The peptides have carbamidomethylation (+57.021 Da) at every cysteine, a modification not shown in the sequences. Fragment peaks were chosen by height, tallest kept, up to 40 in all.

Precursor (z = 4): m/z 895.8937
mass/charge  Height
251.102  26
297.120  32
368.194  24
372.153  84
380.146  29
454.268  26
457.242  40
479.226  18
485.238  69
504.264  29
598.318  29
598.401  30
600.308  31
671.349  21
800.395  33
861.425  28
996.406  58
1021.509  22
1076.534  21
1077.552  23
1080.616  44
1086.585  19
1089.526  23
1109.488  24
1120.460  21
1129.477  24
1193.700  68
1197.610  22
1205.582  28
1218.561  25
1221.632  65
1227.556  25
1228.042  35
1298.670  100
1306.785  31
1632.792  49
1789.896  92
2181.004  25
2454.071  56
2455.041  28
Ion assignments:
- y4, 504.264
- y7, 861.425
- y9, 1089.526
- y10, 1218.561
- y14, 1632.792
- y19²⁺, 1129.477
- y21, 2454.071
- y21²⁺, 1227.556
- y19-H2O²⁺, 1120.460
- b9-H2O, 996.406
- b10-H2O, 1109.488
Top hit: EPWDGKDGELPVEDDIDLSDVELDDLEKDEL, carrying a calcium ion in place of two protons (+37.947 Da) at an undetermined site (0.40)
Measured neutral mass: 3579.546 Da

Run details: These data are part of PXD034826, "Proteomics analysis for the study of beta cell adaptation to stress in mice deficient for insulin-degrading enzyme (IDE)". Sample from Mus musculus. The sample: strain: NOD; material: pancreatic islets. The protease here was trypsin. Which instrument? timsTOF. Peaks come from MaxQuant's processed lists, in which most multiply charged fragments are given as 1+.